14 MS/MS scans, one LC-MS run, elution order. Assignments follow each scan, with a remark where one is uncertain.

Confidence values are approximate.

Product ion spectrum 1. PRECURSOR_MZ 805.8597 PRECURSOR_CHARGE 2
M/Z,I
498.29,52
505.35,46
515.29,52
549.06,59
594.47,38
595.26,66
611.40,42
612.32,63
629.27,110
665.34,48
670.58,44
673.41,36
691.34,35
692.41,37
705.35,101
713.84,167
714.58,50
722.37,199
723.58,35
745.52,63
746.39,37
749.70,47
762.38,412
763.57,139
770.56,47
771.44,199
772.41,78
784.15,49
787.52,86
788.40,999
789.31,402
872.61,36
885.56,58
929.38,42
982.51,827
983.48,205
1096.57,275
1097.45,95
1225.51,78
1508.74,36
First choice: LASNENPYGC(+57.02)SEAAK
Assignment confidence: 99%
Chemical formula: C66H103N19O26S; Bonds covered: 9 of 14; Order taken from the database: L1-A2, S11-K15
Annotated peaks:
y9: 982.51
y10: 1096.57
y9+i: 983.48
y7: 722.37
y13^2: 713.84
b6: 629.27
y7-NH3: 705.35
y10+i: 1097.45
y11: 1225.51
b6-NH3: 612.32
y8: 885.56
b5-NH3: 498.29
b5: 515.29
y6: 665.34
y5: 505.35
y12^2: 670.58
b9-NH3: 929.38
b6-H2O: 611.40

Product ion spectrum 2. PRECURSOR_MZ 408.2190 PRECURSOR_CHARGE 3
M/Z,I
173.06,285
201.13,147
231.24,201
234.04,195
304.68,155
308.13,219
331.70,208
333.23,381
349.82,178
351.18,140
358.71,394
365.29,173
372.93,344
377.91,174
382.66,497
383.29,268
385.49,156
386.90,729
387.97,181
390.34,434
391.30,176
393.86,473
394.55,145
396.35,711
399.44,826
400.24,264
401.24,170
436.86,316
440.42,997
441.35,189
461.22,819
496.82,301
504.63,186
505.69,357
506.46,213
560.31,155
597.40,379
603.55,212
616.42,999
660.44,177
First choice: ETLDRFGAVSK
Assignment confidence: 99%
Chemical formula: C53H87N15O18; Bonds covered: 7 of 10; Order taken from the database: E1-T2, G7-A8, S10-K11
Annotated peaks:
y8^2: 440.42
y5: 461.22
y7^2: 382.66
y3: 333.23
y9^2: 496.82
b5^2: 308.13
y9^3: 331.70
y5^2 or b2: 231.24
y2: 234.04
y6^2: 304.68

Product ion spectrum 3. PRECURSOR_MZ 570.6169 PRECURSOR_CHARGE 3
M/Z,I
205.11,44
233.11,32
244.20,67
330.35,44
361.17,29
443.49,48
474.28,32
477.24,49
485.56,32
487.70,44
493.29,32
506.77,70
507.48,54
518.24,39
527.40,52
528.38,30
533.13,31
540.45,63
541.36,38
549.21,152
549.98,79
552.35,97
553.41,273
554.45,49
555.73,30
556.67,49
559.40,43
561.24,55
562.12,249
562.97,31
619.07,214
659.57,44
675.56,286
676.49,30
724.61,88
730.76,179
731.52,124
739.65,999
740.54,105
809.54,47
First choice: TMQLTYSPEPGETKK
Assignment confidence: 45%
Other candidates: TMQITYSPEPGETKK (confidence 45%)
Annotated peaks, taking the likeliest candidate:
y13^2: 739.65
y12^2: 675.56
y5: 562.12
y11^2: 619.07
y13-H2O^2 or y13-NH3^2: 730.76
y8^2: 443.49
a2: 205.11
b4: 474.28
b2: 233.11
y5+i: 562.97
b3: 361.17

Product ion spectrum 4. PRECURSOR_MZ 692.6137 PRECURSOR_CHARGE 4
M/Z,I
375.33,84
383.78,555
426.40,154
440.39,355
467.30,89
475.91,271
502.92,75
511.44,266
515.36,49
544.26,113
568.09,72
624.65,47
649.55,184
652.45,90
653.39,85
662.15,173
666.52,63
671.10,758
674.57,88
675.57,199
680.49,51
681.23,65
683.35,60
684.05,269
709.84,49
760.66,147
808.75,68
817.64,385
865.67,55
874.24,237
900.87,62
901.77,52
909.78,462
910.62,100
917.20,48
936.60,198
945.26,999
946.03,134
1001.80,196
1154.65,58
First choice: MRINHNIAALNTLNRLSSNNSASQK
Assignment confidence: 90%
Chemical formula: C113H195N41O38S; Bonds covered: 9 of 24; Order taken from the database: M1-N4, L13-K25
Annotated peaks:
y18^2: 945.26
b6^2: 383.78
y17^2: 909.78
y15^2: 817.64
b7^2: 440.39
b8^2: 475.91
b9^2: 511.44
y16^2: 874.24
b12^2: 675.57
y19^2 or b18-H2O^2: 1001.80
y14^2: 760.66
b5: 652.45
b10^2: 568.09
b12-H2O^2: 666.52
y13^2: 709.84
b4: 515.36

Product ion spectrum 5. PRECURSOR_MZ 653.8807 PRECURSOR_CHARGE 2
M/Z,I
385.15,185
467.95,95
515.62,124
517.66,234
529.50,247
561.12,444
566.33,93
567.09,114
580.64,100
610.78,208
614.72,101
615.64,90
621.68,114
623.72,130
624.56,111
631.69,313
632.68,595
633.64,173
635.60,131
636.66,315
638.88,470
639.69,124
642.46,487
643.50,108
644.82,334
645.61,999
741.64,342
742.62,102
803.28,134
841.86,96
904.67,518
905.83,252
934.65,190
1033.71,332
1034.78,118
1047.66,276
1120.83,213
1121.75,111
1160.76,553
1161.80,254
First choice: WSEYVLRLLK
Assignment confidence: 99%
Chemical formula: C63H99N15O15; Bonds covered: 9 of 9; Order taken from the database: none
Annotated peaks:
b9: 1160.76
y7: 904.67
y5: 642.46
y9^2: 561.12
y6: 741.64
prec-H2O^2: 644.82
y8: 1033.71
b8: 1047.66
b9+i: 1161.80
y7+i: 905.83
y4: 529.50
y8^2: 517.66
y9: 1120.83
b7: 934.65
b3-H2O: 385.15
y8+i: 1034.78
y9+i: 1121.75
y5+i: 643.50
y6+i: 742.62
b7^2: 467.95
b4: 566.33

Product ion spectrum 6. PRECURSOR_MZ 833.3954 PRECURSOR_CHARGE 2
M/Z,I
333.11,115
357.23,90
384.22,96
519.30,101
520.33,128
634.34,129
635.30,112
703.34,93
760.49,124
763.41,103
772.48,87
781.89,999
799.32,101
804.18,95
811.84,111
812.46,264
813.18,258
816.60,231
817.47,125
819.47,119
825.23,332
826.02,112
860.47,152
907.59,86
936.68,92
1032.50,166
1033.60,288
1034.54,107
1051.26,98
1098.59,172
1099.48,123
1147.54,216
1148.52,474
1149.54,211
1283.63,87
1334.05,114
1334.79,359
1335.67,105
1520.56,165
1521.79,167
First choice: RQVPASMFDDWWK
Assignment confidence: 90%
Chemical formula: C77H108N20O20S; Bonds covered: 5 of 12; Order taken from the database: R1-V3, P4-D9
Annotated peaks:
prec-NH3^2: 825.23
b10: 1147.54
b9: 1032.50
y4: 634.34
b12^2: 760.49
y2: 333.11
y3: 519.30
b3: 384.22

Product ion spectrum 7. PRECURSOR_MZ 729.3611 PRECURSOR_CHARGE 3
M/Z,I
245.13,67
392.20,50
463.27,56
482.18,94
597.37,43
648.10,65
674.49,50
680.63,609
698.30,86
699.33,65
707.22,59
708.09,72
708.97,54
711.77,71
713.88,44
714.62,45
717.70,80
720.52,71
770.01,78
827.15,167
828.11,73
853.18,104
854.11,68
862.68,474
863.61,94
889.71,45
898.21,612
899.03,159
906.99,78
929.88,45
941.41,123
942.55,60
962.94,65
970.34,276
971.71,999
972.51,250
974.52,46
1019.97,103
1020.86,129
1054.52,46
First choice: FPFAANGRALSLNETDGFMK
Assignment confidence: 99%
Chemical formula: C98H148N26O29S; Bonds covered: 12 of 19; Order taken from the database: G7-S11, N13-E14, G17-M19
Annotated peaks:
y18^2: 971.71
y17^2: 898.21
b13^2 or y19^3: 680.63
y16^2: 862.68
y15^2: 827.15
b19^2: 1020.86
y8: 941.41
b16^2: 853.18
y19^2: 1019.97
y4: 482.18
y6: 698.30
y14^2: 770.01
b2: 245.13
y8+i: 942.55
b4: 463.27
b3: 392.20
y9: 1054.52
y5: 597.37

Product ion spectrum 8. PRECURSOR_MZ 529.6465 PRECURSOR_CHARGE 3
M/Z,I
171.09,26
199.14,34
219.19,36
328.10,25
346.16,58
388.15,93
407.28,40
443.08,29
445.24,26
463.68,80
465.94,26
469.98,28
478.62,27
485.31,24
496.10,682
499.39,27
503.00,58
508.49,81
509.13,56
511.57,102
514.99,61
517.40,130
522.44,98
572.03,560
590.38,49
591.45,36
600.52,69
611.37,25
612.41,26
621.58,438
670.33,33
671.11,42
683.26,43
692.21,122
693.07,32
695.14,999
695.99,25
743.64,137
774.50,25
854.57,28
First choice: TPFVVIRALSDIAGK
Assignment confidence: 99%
Chemical formula: C73H123N19O20; Bonds covered: 10 of 14; Order taken from the database: A8-L9, S10-D11, I12-A13, G14-K15
Annotated peaks:
y13^2: 695.14
y14^3: 496.10
y11^2: 572.03
y12^2: 621.58
y14^2: 743.64
b13^2: 692.21
y10^2: 522.44
y4: 388.15
y13^3: 463.68
b11^2: 600.52
b3: 346.16
y6: 590.38
b7^2: 407.28
b2: 199.14
b9^2: 499.39
b4: 445.24
y9^2: 465.94
a2: 171.09
b3-H2O: 328.10
y8: 774.50
y5-H2O: 485.31

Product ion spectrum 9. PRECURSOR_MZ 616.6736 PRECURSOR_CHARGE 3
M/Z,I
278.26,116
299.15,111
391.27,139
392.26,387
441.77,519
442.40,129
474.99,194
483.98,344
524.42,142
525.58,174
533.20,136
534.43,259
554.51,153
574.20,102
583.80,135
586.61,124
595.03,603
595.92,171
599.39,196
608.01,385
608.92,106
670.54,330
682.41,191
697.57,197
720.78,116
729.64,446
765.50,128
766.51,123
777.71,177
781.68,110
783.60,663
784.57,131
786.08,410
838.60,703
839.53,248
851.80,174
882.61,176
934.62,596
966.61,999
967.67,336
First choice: QQVVSQLVQGVQYLMK
Assignment confidence: 99%
Chemical formula: C82H138N22O24S; Bonds covered: 10 of 15; Order taken from the database: Q1-V4, S5-Q6, M15-K16
Annotated peaks:
y8: 966.61
y7: 838.60
b7: 783.60
b8^2: 441.77
b13^2: 729.64
b14^2: 786.08
y8^2: 483.98
y8+i: 967.67
b6: 670.54
b10^2: 534.43
y7+i: 839.53
y12^2: 697.57
y5: 682.41
b8: 882.61
b15^2 or y15-H2O^2: 851.80
b10-H2O^2: 525.58
y4: 554.51
b5-H2O: 524.42
y3: 391.27
b7+i: 784.57
b7-H2O: 765.50
y2: 278.26
y6: 781.68

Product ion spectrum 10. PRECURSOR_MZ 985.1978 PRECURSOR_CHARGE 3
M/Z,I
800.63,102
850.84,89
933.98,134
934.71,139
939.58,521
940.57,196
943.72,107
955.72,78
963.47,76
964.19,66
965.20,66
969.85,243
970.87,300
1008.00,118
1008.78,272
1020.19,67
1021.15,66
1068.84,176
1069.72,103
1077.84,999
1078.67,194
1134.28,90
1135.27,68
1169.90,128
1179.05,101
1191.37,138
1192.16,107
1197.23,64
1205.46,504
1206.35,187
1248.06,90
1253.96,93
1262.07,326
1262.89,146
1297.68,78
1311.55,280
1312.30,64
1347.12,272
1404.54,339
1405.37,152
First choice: TNRLIIIDEANPRC(+57.02)SIATDIAALVADK
Assignment confidence: 50%
Other candidates: TNRLIIIDEANPRC(+57.02)SIATDIAAIVADK (confidence 50%)
Annotated peaks, taking the likeliest candidate:
b19^2: 1077.84
b8: 939.58
b22^2: 1205.46
b26^2: 1404.54
b23^2: 1262.07
b24^2: 1311.55
b25^2: 1347.12
b17^2: 969.85
b8+i: 940.57
b9 or b19-H2O^2: 1068.84
b16^2: 933.98
b21^2 or y22-H2O^2: 1169.90
y19^2: 1008.00
y18^2: 943.72
y8: 800.63
y22^2: 1179.05
b11: 1253.96
b20^2: 1134.28
b18^2: 1020.19

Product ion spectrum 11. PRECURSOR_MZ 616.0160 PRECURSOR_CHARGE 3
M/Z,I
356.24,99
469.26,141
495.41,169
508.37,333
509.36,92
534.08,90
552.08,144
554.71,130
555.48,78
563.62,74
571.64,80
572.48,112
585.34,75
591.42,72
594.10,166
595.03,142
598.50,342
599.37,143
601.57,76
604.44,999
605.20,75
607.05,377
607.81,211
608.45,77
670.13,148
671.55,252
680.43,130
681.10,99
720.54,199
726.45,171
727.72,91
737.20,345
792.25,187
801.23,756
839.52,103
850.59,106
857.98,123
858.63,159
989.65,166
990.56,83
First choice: INQIEQLGTEVLYVVK
Assignment confidence: 90%
Chemical formula: C84H140N20O26; Bonds covered: 9 of 15; Order taken from the database: I1-Q3, G8-E10, V11-L12, Y13-V14
Annotated peaks:
b11-H2O^2 or y5-NH3: 604.44
b14^2: 801.23
y13-H2O^2: 737.20
b5: 598.50
y4: 508.37
y6: 720.54
b6: 726.45
y9-H2O^2: 495.41
y9-H2O: 989.65
b12^2: 670.13
y10-H2O^2: 552.08
b5+i: 599.37
b4: 469.26
y12-H2O^2: 680.43
y15-H2O^2: 857.98
b15^2: 850.59
b7: 839.52
b3: 356.24
y4+i: 509.36
y9-H2O+i: 990.56

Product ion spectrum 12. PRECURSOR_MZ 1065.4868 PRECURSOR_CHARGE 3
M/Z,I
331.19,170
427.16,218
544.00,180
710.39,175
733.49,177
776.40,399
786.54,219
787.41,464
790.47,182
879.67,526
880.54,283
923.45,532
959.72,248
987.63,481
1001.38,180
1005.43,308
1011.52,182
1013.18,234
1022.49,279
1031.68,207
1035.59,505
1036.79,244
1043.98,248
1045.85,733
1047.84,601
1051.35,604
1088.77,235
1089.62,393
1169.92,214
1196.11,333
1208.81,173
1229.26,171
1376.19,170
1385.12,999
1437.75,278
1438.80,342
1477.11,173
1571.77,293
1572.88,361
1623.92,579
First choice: NQIAPGTEGGFTTYWPTGEVTSIYDAC(+57.02)MK
Assignment confidence: 90%
Chemical formula: C141H208N34O47S2; Bonds covered: 8 of 28; Order taken from the database: N1-Q2, I3-A4, P5-T12, T13-Y14, P16-V20, S22-I23, Y24-K29
Annotated peaks:
b15: 1623.92
y15^2: 879.67
y8: 987.63
y6: 787.41
y14: 1571.77
b14: 1437.75
y9: 1088.77
y14^2: 786.54
b4: 427.16
y17^2: 1011.52
b14-H2O^2: 710.39
y27^2: 1477.11

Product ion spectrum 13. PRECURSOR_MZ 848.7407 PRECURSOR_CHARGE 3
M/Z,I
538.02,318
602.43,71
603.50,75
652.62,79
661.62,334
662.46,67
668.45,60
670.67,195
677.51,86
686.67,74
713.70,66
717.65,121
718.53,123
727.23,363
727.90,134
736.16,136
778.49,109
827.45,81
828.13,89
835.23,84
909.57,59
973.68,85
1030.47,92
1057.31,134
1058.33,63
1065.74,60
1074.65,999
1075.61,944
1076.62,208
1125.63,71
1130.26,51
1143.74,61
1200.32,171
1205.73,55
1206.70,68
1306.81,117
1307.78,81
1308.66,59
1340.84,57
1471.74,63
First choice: EHSPDLVTMDITMPEMDGITALK
Assignment confidence: 90%
Chemical formula: C108H178N26O38S3; Bonds covered: 8 of 22; Order taken from the database: E1-V7, T8-D10, P14-M16, G18-I19, T20-K23
Annotated peaks:
y10: 1074.65
b13-H2O^2: 727.23
b12-H2O^2: 661.62
y10^2: 538.02
b12^2: 670.67
b13^2: 736.16
b19^2: 1057.31
y7: 717.65
y12: 1306.81
b7: 778.49
y12+i: 1307.78
y11^2: 603.50
b10: 1125.63
y6: 602.43
y11: 1205.73

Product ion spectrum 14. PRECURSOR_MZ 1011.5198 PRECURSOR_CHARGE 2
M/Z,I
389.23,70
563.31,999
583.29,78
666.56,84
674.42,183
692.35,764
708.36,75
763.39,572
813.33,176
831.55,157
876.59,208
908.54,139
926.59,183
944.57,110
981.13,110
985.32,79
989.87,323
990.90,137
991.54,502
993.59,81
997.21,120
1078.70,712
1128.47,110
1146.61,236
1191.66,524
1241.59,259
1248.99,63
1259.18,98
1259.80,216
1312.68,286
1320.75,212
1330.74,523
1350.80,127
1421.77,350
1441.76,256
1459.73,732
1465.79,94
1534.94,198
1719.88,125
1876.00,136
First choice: SSVDVLTELSDIAEPYGVK
Assignment confidence: 99%
Chemical formula: C89H144N20O33; Bonds covered: 13 of 18; Order taken from the database: S1-D4, P15-Y16, G17-V18
Annotated peaks:
y5: 563.31
y6: 692.35
b14: 1459.73
y10: 1078.70
y7: 763.39
y11: 1191.66
b13: 1330.74
y9: 991.54
y13: 1421.77
b13-H2O: 1312.68
b12-H2O: 1241.59
b14-H2O: 1441.76
b11: 1146.61
b12: 1259.80
y12: 1320.75
y8: 876.59
y14: 1534.94
a7 or y6-H2O: 674.42
b9-H2O: 926.59
b8-H2O: 813.33
b8: 831.55
b18: 1876.00
b16: 1719.88
b11-H2O: 1128.47
b9: 944.57
b6-H2O: 583.29
b4: 389.23

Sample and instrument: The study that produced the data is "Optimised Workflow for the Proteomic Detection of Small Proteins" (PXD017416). Source species: Bacillus subtilis subsp. subtilis str. 168. enzyme=trypsin. Fragmentation: CID. Fragment tolerance: 0.5 m/z.